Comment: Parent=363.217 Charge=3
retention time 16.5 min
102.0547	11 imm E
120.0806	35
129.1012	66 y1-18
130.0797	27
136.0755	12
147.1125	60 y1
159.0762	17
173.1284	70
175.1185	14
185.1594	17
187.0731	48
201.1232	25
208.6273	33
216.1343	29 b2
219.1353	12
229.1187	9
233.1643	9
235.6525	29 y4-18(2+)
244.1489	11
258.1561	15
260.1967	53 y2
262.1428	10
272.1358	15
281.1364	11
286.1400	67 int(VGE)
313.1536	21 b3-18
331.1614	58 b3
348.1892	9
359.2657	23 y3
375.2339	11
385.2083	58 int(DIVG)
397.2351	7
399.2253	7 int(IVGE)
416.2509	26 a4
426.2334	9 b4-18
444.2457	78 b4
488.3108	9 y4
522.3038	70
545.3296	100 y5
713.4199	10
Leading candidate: SKDIVGEVIK
Confidence: almost certain
Chemical formula: C48H86N12O16 | Theoretical neutral mass: 1086.6285 Da | Backbone bonds with an ion: 8 of 9 | Precursor neutral mass: 1086.629 Da

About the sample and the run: Proteins were digested with trypsin.